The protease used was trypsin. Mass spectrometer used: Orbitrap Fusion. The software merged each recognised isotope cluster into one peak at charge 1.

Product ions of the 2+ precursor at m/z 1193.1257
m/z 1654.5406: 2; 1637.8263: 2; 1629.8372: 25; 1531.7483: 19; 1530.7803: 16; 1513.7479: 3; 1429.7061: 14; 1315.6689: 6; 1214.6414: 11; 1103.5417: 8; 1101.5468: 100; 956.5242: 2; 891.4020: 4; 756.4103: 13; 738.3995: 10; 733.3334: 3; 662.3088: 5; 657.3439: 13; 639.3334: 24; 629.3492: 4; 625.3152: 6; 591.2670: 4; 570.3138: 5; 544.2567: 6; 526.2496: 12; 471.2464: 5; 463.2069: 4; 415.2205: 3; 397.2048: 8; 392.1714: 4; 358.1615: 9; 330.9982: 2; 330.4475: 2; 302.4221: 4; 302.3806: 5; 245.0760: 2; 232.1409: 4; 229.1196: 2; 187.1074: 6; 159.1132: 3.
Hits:
* SVLDELVVTNTIPLSAAAQAC(+57.02)GR, probability 99%
Modifications: carbamidomethylation on C21
Precursor error: -0.0 ppm
Bond coverage: 17 of 22
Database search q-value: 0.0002
Neutral mass: 2384.237 Da
Peak labels:
m/z 1654.5406: 2 ?; 1637.8263: 2 ?; 1629.8372: 25 y16; 1531.7483: 19 ?; 1530.7803: 16 y15; 1513.7479: 3 y15-NH3; 1429.7061: 14 y14; 1315.6689: 6 y13; 1214.6414: 11 y12; 1103.5417: 8 ?; 1101.5468: 100 y11; 956.5242: 2 b9; 891.4020: 4 y9; 756.4103: 13 b7; 738.3995: 10 b7-H2O; 733.3334: 3 y7; 662.3088: 5 y6; 657.3439: 13 b6; 639.3334: 24 b6-H2O; 629.3492: 4 a6; 625.3152: 6 ?; 591.2670: 4 y5; 570.3138: 5 ?; 544.2567: 6 b5; 526.2496: 12 b5-H2O; 471.2464: 5 int(LDEL); 463.2069: 4 y4; 415.2205: 3 b4; 397.2048: 8 b4-H2O; 392.1714: 4 y3; 358.1615: 9 int(LDE); 330.9982: 2 ?; 330.4475: 2 ?; 302.4221: 4 ?; 302.3806: 5 ?; 245.0760: 2 int(DE); 232.1409: 4 y2; 229.1196: 2 int(LD); 187.1074: 6 b2; 159.1132: 3 a2.